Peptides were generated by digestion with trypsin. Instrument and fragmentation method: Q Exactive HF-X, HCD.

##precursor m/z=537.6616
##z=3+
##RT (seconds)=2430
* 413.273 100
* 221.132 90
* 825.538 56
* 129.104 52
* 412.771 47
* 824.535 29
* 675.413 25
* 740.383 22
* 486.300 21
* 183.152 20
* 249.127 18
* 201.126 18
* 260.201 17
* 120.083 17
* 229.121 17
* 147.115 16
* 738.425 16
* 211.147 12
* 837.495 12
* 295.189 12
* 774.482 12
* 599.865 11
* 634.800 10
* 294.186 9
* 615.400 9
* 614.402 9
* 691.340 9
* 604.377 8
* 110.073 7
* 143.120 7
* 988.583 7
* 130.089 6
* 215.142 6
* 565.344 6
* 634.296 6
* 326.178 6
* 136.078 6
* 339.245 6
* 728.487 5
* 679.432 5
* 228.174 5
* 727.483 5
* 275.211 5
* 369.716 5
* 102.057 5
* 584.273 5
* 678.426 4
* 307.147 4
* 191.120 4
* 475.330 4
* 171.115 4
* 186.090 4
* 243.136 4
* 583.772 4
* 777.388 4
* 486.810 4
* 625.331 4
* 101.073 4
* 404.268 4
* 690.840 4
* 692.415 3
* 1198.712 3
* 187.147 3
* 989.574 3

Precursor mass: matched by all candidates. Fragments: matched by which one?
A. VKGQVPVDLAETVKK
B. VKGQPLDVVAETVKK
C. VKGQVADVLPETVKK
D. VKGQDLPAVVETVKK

B, namely VKGQPLDVVAETVKK.

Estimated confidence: 0.99
Peak labels: y(1)-H2O 129.10, y(6) 675.41, y(1) 147.12, b(7) 738.43, b(2)-NH3 211.15, b(8) 837.50, y(7) 774.48, y(11)(2+) 599.87, y(5) 604.38, y(9) 988.58, y(1)-NH3 130.09, b(2) 228.17, y(2) 275.21, b(7)(2+) 369.72, imm. E 102.06, y(4) 475.33, imm. Q 101.07, y(11) 1198.71